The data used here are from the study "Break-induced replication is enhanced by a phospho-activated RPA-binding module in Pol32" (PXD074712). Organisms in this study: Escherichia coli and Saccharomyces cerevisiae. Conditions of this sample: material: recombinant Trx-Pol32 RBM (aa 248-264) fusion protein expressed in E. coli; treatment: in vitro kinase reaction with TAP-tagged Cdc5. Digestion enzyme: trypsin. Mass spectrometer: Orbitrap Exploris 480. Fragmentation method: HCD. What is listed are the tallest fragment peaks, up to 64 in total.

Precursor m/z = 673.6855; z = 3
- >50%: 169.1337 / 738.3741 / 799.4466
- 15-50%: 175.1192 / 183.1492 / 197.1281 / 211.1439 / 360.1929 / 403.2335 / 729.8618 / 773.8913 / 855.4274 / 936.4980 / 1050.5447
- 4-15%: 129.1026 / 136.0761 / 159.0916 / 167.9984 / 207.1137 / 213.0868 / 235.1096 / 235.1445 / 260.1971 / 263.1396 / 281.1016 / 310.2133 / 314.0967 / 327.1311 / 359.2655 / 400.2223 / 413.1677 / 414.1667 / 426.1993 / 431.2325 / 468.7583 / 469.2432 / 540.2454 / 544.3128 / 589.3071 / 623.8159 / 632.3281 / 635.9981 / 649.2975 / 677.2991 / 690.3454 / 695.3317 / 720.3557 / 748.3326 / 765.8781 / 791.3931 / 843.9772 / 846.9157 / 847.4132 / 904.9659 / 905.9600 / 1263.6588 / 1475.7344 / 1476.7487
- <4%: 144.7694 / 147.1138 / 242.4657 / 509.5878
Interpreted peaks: y1 +R 175.1192 | y3 +VE 403.2335 | y4 +W 589.3071 | y6 +PL 799.4466 | y6(2+) 400.2223 | y7 +H 936.4980 | y7(2+) 468.7583 | y8 +N 1050.5447 | y10 +NV 1263.6588 | y10(2+) 632.3281 | y12 +PD 1475.7344 | y12(2+) 738.3741 | y13(2+) +A 773.8913 | y14(2+) +Y 855.4274 | y15(2+) +V 904.9659 | b2 +IP 211.1439 | b3 +V 310.2133 | b5 +YA 544.3128 | y10-NH3(2+) 623.8159 | y12-NH3(2+) 729.8618 | y14-NH3(2+) 846.9157 | a2 183.1492 | internal PV-CO 169.1337 | internal PV 197.1281 | internal YA-CO 207.1137 | internal PD 213.0868 | internal YA 235.1096 | internal VY-CO 235.1445 | internal VY 263.1396 | internal PDN 327.1311 | internal PVY 360.1929 | internal PDNV 426.1993 | internal PDNVNH 677.2991 | imm Y 136.0761 | imm W 159.0916 | y14-NH3(2+) M+1 847.4132 | y12 M+1 1476.7487
Sequences that fit:
1) IPVYAPDNVNHPLWVER | very strong, 99%
Mods: none | Molecular formula: C94H139N25O25 | Monoisotopic mass: 2018.0374 Da | Backbone bonds with an ion: 11 of 16 | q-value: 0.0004 | Species: Escherichia coli | Measured neutral mass: 2018.035 Da | Order not fixed by the main ion series: I1-P2, P6-D7, N8-V9, P12-L13, V15-E16